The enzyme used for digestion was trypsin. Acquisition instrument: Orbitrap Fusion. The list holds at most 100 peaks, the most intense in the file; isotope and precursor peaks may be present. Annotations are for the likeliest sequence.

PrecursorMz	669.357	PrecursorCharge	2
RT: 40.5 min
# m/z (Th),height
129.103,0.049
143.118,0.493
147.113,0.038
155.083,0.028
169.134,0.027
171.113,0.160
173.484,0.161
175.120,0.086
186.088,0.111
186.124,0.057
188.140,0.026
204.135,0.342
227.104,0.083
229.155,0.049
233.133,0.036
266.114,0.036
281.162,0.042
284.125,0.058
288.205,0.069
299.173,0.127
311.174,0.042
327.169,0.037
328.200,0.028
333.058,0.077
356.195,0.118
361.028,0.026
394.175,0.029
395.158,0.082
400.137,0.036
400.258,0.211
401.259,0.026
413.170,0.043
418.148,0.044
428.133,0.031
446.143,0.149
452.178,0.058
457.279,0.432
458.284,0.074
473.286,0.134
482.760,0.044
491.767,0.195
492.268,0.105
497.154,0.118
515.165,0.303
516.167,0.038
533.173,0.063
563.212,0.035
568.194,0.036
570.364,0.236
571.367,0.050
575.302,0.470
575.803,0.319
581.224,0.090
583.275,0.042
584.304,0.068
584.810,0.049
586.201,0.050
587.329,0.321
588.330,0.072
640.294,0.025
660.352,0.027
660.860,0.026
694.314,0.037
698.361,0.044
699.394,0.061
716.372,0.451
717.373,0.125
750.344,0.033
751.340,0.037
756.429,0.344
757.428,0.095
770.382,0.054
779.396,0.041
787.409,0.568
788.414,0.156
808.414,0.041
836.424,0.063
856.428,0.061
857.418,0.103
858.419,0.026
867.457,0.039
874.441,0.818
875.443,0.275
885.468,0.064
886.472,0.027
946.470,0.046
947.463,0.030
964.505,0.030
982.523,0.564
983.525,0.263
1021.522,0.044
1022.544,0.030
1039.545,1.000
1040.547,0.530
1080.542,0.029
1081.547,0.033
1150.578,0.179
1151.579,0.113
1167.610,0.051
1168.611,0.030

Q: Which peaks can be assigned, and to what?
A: 147.113 y1 +K, 204.135 y2 +G, 400.258 y4 +PV, 457.279 y5 +G, 570.364 y6 +L, 756.429 y8 +GE, 885.468 y9 +E, 982.523 y10 +P, 491.767 y10^2, 1039.545 y11 +G, 1167.610 y12 +Q, 584.304 y12^2, 171.113 b2 +GI, 299.173 b3 +Q, 356.195 b4 +G, 129.103 y1-18, 186.124 y2-18, 867.457 y9-18, 964.505 y10-18, 482.760 y10-18^2, 1150.578 y12-17, 575.302 y12-18^2, 281.162 b3-18, 750.344 b8-18, 143.118 a2, 328.200 a4, 660.352 precursor-18^2, 155.083 int(GP), 186.088 int(QG), 227.104 int(PE), 266.114 int(GPE-18), 284.125 int(GPE), 311.174 int(GPVG), 413.170 int(PEGE), 583.275 int(PEGELG), 401.259 y4 M+1, 458.284 y5 M+1, 492.268 y10^2 M+1, 571.367 y6 M+1, 575.803 y12-18^2 M+1, 584.810 y12^2 M+1, 660.860 precursor-18^2 M+1, 757.428 y8 M+1, 886.472 y9 M+1, 983.525 y10 M+1, 1040.547 y11 M+1, 1151.579 y12-17 M+1, 1168.611 y12 M+1

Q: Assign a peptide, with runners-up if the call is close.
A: GIQGPEGELGPVGK
Estimated confidence: confident, 99%
Other candidates: none

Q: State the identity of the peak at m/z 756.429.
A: For m/z 756.429, the assignment is y8: the last 8 residues (GELGPVGK), charge 1+.

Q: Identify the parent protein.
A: Nongradient byssal (O76271), residues 538 to 551; the same sequence is also encoded elsewhere (other genes: 1).